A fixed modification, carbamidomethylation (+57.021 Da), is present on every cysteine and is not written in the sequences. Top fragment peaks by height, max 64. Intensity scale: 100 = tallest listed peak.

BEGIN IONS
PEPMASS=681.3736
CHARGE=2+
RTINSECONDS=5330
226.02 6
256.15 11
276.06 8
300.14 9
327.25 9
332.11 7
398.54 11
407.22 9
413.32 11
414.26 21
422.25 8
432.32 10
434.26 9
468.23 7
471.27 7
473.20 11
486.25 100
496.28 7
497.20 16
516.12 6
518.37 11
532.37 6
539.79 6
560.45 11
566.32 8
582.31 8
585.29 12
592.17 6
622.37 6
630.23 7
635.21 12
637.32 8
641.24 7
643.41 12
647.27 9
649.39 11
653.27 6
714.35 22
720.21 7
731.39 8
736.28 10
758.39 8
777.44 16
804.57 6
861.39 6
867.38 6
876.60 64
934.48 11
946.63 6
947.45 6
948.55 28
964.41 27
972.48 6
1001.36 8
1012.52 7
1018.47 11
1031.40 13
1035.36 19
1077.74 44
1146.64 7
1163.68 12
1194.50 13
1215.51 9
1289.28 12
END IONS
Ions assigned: y_4 = 486.25 | b_8 = 876.60 | y_8 = 964.41 | y_6 = 714.35 | y_9 = 1035.36 | b_7 = 777.44 | y_5 = 585.29 | y_10 = 1163.68 | y_9 2+ = 518.37 | y_9-NH3 = 1018.47 | b_3 = 327.25 | b_11 = 1215.51 | y_2 = 276.06 | y_10 2+ = 582.31 | y_10-NH3 = 1146.64 | b_6-H2O = 630.23 | y_8-NH3 = 947.45 | y_8-H2O = 946.63
Peptide call: VVQASYEVPIEK
Conf.: 99%
Modifications: none; Chemical formula: C62H100N14O20; Precursor error: +6.5 ppm; Intensity explained: 43%; Bonds covered: 8 of 11; From protein: Succinyl-CoA:3-ketoacid-coenzyme A transferase (CGC20_10225, A0A3Q8IMK1); Position in protein: 241-252; Protein's organism: Leishmania donovani; Measured neutral mass: 1360.733 Da; Residues whose order the peaks leave open: S5-Y6, P9-I10

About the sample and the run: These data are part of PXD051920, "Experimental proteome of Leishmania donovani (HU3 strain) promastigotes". Sampled organism(s): Leishmania donovani. Sample conditions: strain: HU3; material: promastigote cells; time: mid-logarithmic growth phase; medium: RPMI with 10% fetal bovine serum and hemin. The digestion used trypsin. Instrument = LTQ Orbitrap Velos. MS2 resolution: low (0.5 m/z tolerance).